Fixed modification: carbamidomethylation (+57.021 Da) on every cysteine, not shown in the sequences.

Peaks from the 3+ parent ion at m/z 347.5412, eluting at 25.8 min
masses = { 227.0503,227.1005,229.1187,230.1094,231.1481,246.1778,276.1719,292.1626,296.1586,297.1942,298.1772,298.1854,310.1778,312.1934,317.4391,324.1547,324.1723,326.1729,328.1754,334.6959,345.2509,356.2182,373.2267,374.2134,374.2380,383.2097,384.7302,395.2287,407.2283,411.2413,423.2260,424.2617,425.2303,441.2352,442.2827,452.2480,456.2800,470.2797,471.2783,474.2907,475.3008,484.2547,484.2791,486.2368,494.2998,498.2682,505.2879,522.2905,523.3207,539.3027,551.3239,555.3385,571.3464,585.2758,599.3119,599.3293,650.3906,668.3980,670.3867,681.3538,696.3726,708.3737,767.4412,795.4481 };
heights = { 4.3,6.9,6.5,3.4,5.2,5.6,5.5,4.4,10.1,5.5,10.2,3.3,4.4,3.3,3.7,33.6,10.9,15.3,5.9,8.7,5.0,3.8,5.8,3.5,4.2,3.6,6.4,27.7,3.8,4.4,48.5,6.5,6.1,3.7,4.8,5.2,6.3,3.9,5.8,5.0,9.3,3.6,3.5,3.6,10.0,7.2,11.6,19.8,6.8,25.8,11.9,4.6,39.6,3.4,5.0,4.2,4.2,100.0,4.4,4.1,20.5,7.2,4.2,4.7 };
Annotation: 246.18 = y2 | 345.25 = y3 | 474.29 = y4 | 571.35 = y5 | 668.40 = y6 | 334.70 = y6^2 | 373.23 = b3 | 470.28 = b4 | 696.37 = b6 | 795.45 = b7 | 456.28 = y4-H2O | 650.39 = y6-H2O | 442.28 = a4 | 767.44 = a7 | 324.15 = internal-PPE | 326.17 = internal-PEV | 423.23 = internal-PPEV | 452.25 = internal-KPPE | 522.29 = internal-PPEVV
Best hit: PFKPPEVVK (prob. 0.95)
Elemental formula: C51H81N11O12
Calculated mass: 1039.6066 Da
Matched intensity: 53%
Backbone bonds with an ion: 5 of 8
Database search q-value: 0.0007
Residues the ladder does not order: P1-K3, V8-K9

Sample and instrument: Sample origin: Adineta vaga. Sample details: material: whole animal soluble protein extract. The sample was digested using trypsin. For these measurements the instrument was timsTOF Pro.